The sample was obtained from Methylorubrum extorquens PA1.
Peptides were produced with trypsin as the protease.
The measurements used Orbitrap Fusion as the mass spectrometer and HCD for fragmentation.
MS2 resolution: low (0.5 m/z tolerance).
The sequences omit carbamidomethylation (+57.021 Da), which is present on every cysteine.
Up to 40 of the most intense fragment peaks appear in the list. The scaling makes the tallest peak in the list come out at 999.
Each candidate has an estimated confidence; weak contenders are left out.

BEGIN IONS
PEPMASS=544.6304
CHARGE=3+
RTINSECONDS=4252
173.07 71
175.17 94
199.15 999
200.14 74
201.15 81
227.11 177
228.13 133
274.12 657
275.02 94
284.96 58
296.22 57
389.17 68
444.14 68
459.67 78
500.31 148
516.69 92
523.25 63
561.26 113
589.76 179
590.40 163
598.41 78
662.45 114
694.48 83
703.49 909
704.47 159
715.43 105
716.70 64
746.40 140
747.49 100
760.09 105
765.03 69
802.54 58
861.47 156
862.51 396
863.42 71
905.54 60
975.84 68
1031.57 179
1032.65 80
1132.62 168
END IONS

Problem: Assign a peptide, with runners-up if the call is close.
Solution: LLGGLFGLDGKGDDVR
Certainty: very strong, 99%
Next best: -

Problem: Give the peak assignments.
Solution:
y1 175.17
y2 274.12
y3 389.17
y5 561.26
y7 746.40
y8 861.47
y10 1031.57
y10++ 516.69
y11++ 589.76
y14++ 703.49
y15++ 760.09
b2 227.11
y14-H2O++ 694.48
a2 199.15
y10 isotope 1032.65

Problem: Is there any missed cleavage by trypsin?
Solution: missed=1; after K11.

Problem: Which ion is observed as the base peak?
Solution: Assignment for m/z 199.15: a2, i.e. the first 2 residues (LL), charge 1+, minus CO.